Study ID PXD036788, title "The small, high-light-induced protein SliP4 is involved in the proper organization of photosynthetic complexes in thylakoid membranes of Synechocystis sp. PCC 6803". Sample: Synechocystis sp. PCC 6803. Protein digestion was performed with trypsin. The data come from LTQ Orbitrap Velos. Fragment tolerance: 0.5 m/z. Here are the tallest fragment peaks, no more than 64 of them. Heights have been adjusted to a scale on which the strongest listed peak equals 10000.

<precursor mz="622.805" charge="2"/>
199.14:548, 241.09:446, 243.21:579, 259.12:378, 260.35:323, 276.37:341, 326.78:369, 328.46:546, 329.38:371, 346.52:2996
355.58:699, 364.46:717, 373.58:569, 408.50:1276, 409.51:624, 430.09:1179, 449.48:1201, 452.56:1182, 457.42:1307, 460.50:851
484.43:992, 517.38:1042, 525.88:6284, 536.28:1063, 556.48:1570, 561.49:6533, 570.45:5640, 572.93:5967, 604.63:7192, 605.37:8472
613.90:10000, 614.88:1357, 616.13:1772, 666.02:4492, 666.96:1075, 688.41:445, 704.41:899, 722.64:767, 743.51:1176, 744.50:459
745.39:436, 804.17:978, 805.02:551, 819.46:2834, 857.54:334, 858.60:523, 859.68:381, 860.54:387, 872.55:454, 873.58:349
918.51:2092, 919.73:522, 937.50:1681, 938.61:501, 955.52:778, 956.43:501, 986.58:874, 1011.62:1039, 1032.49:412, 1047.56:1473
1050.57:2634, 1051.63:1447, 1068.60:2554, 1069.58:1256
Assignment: EENEDKPLLAS - 99%
Modified residues: none; Explained intensity: 28%; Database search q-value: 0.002; Taxon: Synechocystis sp.; Observed mass: 1243.595 Da; Residues whose order the peaks leave open: D5-L8
Ions assigned:
241.09 → b(2)-H2O
259.12 → b(2)
570.45 → b(10)++
613.90 → precursor-H2O++
743.51 → y(7)
744.50 → y(7) 13C
872.55 → y(8)
937.50 → b(8)-H2O
938.61 → b(8)-H2O 13C
955.52 → b(8)
956.43 → b(8) 13C
986.58 → y(9)
1050.57 → b(9)-H2O
1051.63 → b(9)-H2O 13C
1068.60 → b(9)
1069.58 → b(9) 13C